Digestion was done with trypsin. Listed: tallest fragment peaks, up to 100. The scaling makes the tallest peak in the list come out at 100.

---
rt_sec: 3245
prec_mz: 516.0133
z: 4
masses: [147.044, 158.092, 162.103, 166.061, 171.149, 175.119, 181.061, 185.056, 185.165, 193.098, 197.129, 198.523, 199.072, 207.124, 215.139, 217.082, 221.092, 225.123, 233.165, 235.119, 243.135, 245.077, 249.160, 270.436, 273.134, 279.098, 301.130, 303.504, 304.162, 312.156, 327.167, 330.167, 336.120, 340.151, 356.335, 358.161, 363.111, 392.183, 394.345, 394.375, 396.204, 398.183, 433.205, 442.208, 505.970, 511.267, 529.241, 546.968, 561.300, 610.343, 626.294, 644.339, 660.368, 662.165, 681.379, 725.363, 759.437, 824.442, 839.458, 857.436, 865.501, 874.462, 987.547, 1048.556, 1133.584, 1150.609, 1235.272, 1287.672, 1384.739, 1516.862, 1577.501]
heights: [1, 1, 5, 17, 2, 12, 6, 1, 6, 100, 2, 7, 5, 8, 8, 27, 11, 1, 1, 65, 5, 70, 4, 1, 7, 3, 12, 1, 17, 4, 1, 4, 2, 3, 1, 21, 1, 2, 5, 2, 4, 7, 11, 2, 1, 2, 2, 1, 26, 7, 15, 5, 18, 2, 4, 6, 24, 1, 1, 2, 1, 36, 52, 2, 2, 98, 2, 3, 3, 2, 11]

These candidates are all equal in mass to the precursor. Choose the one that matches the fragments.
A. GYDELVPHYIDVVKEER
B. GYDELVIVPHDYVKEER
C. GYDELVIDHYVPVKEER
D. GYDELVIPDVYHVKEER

Best fit: A

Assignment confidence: 99%
Fragment ions: a2 = 193.098; y9 = 1150.609; internal-DE = 245.077; internal-PH = 235.119; y8 = 987.547; y7 = 874.462; internal-DE-28 = 217.082; y4 = 561.300; y6 = 759.437; internal-DEL = 358.161; y5 = 660.368; y2 = 304.162; internal-PHYID = 626.294; internal-HY = 301.130; y1 = 175.119; b2 = 221.092; y3 = 433.205; internal-EL-28 = 215.139; internal-PH-28 = 207.124; internal-HY-28 = 273.134; internal-PHY = 398.183; internal-PHYIDV = 725.363; y10^2 = 644.339; internal-EL = 243.135; internal-DEL-18 = 340.151; y10 = 1287.672; internal-YD = 279.098; internal-HYID = 529.241; internal-YID = 392.183; b3 = 336.120; internal-PHYI = 511.267; y7-17 = 857.436; y9-17 = 1133.584; internal-VP = 197.129; internal-EL-18 = 225.123; y1-17 = 158.092